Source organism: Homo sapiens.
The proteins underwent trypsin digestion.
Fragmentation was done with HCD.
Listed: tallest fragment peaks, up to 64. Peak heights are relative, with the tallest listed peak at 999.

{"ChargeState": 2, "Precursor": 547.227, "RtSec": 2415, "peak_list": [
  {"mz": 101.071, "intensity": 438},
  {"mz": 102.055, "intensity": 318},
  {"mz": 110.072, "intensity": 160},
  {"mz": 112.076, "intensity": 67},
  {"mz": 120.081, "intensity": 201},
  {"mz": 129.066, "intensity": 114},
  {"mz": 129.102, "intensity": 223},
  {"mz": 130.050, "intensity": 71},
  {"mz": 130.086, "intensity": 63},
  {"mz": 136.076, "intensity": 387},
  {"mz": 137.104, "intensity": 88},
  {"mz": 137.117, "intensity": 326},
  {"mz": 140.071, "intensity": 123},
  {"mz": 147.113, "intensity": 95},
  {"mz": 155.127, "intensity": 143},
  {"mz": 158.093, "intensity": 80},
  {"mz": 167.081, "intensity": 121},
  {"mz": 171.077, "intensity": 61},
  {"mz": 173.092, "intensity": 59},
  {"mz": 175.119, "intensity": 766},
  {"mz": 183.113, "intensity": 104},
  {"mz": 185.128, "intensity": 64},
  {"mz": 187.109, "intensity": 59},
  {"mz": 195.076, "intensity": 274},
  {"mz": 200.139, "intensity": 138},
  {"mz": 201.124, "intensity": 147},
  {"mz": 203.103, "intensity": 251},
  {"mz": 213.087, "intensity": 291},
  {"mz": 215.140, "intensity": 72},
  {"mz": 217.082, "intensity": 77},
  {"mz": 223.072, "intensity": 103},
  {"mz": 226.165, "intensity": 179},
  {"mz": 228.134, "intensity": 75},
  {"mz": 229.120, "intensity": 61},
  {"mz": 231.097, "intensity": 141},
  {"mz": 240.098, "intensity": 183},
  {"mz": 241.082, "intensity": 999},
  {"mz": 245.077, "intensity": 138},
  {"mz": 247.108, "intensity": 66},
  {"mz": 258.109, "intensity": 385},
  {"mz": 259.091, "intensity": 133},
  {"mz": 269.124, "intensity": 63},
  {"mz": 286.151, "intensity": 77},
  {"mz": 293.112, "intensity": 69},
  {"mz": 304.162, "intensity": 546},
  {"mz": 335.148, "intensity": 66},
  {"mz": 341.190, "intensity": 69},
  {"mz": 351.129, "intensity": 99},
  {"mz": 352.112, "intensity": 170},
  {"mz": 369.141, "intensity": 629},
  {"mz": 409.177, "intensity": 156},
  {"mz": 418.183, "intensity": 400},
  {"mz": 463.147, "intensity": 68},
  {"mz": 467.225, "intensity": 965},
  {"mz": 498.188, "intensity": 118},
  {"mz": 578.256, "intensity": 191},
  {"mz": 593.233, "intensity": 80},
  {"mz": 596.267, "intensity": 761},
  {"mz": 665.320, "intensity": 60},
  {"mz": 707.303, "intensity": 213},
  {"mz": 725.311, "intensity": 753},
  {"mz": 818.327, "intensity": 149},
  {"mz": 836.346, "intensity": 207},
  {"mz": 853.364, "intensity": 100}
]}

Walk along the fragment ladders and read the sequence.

A neutral mass of 1092.439 Da follows from the precursor at m/z 547.227 with charge 2+.

The y ladder begins at 19.018 (water plus a proton) and is read from the C-terminus:
y1 175.119: +156.101 = R
y2 304.162: +129.043 = E
y3 467.225: +163.063 = Y
y4 596.267: +129.042 = E
y5 725.311: +129.044 = E
y6 853.364: +128.053 = Q
Subtract the last y ion from the whole peptide (MH+): 240.08 = a gap, not read here

The b-ion series, read from the N-terminus, with a start of 1.007 (one proton):
b 241.082: +240.075 = a gap, not read here
b 369.141: +128.059 = Q
b 498.188: +129.047 = E

So far the sequence reads {240.075}QEEYER, with masses in place of the unread parts.

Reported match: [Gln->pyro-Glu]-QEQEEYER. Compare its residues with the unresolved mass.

240.075 = [Gln->pyro-Glu]-QE (calculated 240.075)
Calculated mass 1092.436 Da; observed 1092.439 Da.

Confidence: 0.99
Peak labels:
241.082 b2
467.225 y3
175.119 y1
596.267 y4
725.311 y5
369.141 b3
304.162 y2
101.071 immonium Q
418.183 y6-H2O++
136.076 immonium Y
258.109 int. EQ
102.055 immonium E
213.087 a2
707.303 y5-H2O
836.346 y6-NH3
578.256 y4-H2O
240.098 int. EQ-H2O
352.112 b3-NH3
231.097 int. EE-CO
259.091 int. EE
498.188 b4
223.072 b2-H2O
853.364 y6
351.129 b3-H2O
158.093 y1-NH3
286.151 y2-H2O
293.112 int. EY